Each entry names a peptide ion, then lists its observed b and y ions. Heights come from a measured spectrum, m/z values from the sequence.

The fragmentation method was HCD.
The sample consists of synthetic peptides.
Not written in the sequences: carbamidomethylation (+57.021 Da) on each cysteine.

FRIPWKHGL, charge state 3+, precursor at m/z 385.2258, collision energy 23
(132.102 : 234) (y1)
(189.123 : 275) (y2)
(209.134 : 57) (b3++)
(257.660 : 41) (b4++)
(304.177 : 414) (b2)
(326.182 : 492) (y3)
(350.700 : 106) (b5++)
(369.208 : 371) (y6++)
(417.261 : 999) (b3)
(425.750 : 29) (y7++)
(454.277 : 662) (y4)
(483.277 : 241) (b7++)
(503.801 : 177) (y8++)
(511.788 : 572) (b8++)
(514.314 : 46) (b4)
(640.357 : 422) (y5)
(700.393 : 117) (b5)
(737.409 : 132) (y6)
(828.488 : 264) (b6)

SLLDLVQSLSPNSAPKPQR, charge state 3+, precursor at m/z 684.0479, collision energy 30
(175.119 : 53) (y1)
(201.123 : 506) (b2)
(314.207 : 95) (b3)
(400.230 : 171) (y3)
(429.234 : 400) (b4)
(497.775 : 322) (y9++)
(541.291 : 396) (y10++)
(542.318 : 231) (b5)
(597.833 : 239) (y11++)
(625.378 : 237) (y5)
(641.349 : 736) (y12++)
(705.378 : 999) (y13++)
(754.913 : 807) (y14++)
(811.455 : 297) (y15++)
(868.968 : 409) (y16++)
(925.510 : 275) (y17++)
(994.543 : 308) (y9)
(1081.575 : 195) (y10)
(1281.691 : 62) (y12)

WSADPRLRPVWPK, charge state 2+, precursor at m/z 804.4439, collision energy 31
(147.113 : 16) (y1)
(244.166 : 37) (y2)
(274.119 : 8) (b2)
(430.245 : 8) (y3)
(574.856 : 999) (y9++)
(626.366 : 20) (y5)
(682.865 : 24) (b11++)
(713.337 : 6) (b6)
(895.551 : 9) (y7)

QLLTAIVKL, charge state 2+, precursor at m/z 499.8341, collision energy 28
(132.102 : 234) (y1)
(242.150 : 343) (b2)
(260.197 : 843) (y2)
(322.721 : 86) (y6++)
(355.234 : 159) (b3)
(359.265 : 400) (y3)
(379.263 : 83) (y7++)
(434.287 : 146) (b8++)
(472.349 : 342) (y4)
(527.319 : 51) (b5)
(543.386 : 626) (y5)
(640.403 : 60) (b6)
(644.434 : 999) (y6)
(757.518 : 986) (y7)
(870.602 : 94) (y8)

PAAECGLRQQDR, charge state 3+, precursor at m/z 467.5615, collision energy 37
(169.097 : 153) (b2)
(175.119 : 349) (y1)
(240.134 : 34) (b3)
(290.146 : 32) (y2)
(351.686 : 10) (y5++)
(369.177 : 10) (b4)
(408.228 : 9) (y6++)
(418.204 : 40) (y3)
(436.738 : 44) (y7++)
(516.754 : 220) (y8++)
(546.263 : 93) (y4)
(581.275 : 99) (y9++)
(613.783 : 3) (b11++)
(616.794 : 557) (y10++)
(652.312 : 999) (y11++)
(702.364 : 2) (y5)
(1032.500 : 7) (y8)